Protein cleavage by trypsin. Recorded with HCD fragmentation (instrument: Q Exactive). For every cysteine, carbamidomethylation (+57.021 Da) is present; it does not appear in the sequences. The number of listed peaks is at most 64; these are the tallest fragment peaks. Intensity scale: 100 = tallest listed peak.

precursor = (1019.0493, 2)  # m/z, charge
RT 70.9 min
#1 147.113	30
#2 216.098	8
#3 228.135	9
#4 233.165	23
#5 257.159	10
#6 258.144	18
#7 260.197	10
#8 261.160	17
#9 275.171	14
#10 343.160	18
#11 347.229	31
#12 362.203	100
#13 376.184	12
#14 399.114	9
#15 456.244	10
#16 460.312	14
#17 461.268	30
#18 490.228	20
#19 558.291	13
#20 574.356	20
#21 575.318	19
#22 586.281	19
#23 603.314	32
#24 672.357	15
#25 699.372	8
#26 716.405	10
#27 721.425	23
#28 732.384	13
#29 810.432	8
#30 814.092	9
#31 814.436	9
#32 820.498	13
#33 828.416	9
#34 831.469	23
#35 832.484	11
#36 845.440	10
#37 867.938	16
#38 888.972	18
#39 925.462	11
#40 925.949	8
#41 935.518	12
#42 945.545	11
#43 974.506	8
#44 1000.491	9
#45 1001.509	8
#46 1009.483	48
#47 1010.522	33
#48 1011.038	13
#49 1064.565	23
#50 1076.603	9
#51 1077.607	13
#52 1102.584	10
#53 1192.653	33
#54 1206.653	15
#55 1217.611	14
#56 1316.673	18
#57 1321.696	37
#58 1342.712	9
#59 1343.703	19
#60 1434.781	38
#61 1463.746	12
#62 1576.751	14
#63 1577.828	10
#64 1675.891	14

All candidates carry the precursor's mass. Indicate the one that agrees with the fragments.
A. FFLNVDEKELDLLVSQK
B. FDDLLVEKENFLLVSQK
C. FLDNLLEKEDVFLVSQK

Final answer: C, FLDNLLEKEDVFLVSQK. Count of matched b and y ions: 8 for A, 9 for B and 26 for C.

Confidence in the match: confident, 99%
Peak assignments: 147.113 y1 | 216.098 int(SQ) | 228.135 int(NL) | 233.165 a2 | 257.159 y2-H2O | 258.144 y2-NH3 | 261.160 b2 | 275.171 y2 | 343.160 int(LDN) | 362.203 y3 | 376.184 b3 | 456.244 int(LDNL) | 461.268 y4 | 490.228 b4 | 574.356 y5 | 575.318 a5 | 586.281 b5-NH3 | 603.314 b5 | 699.372 b6-NH3 | 716.405 b6 | 721.425 y6 | 732.384 b12(2+) | 820.498 y7 | 828.416 b7-NH3 | 831.469 y14(2+) | 845.440 b7 | 888.972 y15(2+) | 935.518 y8 | 1010.522 precursor-NH3(2+) | 1064.565 y9 | 1102.584 b9 | 1192.653 y10 | 1217.611 b10 | 1316.673 b11 | 1321.696 y11 | 1434.781 y12 | 1463.746 b12 | 1675.891 b14